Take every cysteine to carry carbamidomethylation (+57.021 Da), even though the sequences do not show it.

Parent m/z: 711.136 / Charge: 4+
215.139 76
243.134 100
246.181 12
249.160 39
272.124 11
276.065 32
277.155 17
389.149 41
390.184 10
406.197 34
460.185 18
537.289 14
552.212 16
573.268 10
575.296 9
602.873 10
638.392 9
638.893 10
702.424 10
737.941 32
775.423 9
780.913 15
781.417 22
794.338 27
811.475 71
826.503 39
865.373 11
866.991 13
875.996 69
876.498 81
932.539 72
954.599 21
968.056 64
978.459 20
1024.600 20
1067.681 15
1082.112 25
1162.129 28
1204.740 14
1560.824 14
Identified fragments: 246.181 (y2+), 826.503 (y8+), 954.599 (y9+), 1067.681 (y10+), 1204.740 (y11+), 602.873 (y11++), 638.392 (y12++), 702.424 (y13++), 737.941 (y14++), 811.475 (y15++), 875.996 (y16++), 932.539 (y17++), 968.056 (y18++), 1024.600 (y19++), 1082.112 (y20++), 1162.129 (y21++), 243.134 (b2+), 406.197 (b3+), 794.338 (b6+), 978.459 (b8+), 866.991 (y16-H2O++), 215.139 (a2+), 249.160 (int. YL-CO), 276.065 (int. CD), 277.155 (int. YL), 389.149 (int. LCD), 460.185 (int. CDLA), 552.212 (int. YLCD), 638.893 (y12++ 13C), 876.498 (y16++ 13C)
Candidate: IEYLCDLALEFAQAHLKPEGALLVK (99%)
Modifications: only the fixed ones; Elemental formula: C131H209N31O37S; Monoisotopic mass: 2840.5146 Da; Share of listed intensity explained: 89%; Bonds covered: 17 of 24; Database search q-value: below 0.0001; Protein match: Ribosomal RNA large subunit methyltransferase E (rlmE, Q0K8Y4); Position in protein: 150-174; Observed mass: 2840.515 Da; Residues whose order the peaks leave open: I1-E2, P18-L23, V24-K25

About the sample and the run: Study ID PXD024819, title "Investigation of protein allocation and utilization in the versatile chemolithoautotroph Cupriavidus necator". This one is from Cupriavidus necator H16. Recorded for this sample: strain: H16 (DSM 428); genome: GCA_000009285.2; material: whole cells; setting: chemostat steady state; medium: minimal medium, ammonium limitation (fructose carbon source); dilution rate: 0.20 per hour. Digestion of the proteins employed trypsin. Mass spectrometer: Q Exactive HF. Fragmentation method: HCD.